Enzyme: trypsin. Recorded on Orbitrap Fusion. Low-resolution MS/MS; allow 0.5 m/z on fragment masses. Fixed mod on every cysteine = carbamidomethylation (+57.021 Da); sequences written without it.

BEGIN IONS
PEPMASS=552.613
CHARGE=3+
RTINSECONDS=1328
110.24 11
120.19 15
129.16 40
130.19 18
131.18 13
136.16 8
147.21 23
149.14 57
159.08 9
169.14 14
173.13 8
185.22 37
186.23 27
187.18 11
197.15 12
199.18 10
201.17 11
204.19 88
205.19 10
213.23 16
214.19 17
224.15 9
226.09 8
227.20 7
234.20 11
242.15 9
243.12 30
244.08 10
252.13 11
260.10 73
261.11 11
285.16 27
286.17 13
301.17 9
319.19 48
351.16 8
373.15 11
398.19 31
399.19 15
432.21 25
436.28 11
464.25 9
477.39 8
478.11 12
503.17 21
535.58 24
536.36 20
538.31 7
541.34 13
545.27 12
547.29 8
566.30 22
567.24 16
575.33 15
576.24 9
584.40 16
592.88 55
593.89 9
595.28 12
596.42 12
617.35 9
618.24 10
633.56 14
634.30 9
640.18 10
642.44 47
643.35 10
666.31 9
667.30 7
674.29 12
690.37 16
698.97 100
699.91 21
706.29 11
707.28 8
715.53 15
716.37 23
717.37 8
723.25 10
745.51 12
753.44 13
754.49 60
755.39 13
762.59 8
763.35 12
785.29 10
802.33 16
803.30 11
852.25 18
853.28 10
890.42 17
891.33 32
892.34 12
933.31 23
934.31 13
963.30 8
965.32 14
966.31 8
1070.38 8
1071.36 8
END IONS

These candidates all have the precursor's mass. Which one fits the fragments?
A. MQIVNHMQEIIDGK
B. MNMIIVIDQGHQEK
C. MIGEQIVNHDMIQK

Choose A, MQIVNHMQEIIDGK. Looking at matched b and y ions, we get 18 for A, 8 for B and 6 for C.

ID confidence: 0.99
Fragment matches: 129.16 is y1-H2O, 147.21 is y1, 204.19 is y2, 242.15 is b2-H2O, 243.12 is b2-NH3, 260.10 is b2, 301.17 is y3-H2O, 319.19 is y3, 373.15 is b3, 432.21 is y4, 545.27 is y5, 592.88 is y10++, 642.44 is y11++, 674.29 is y6, 698.97 is y12++, 1070.38 is y9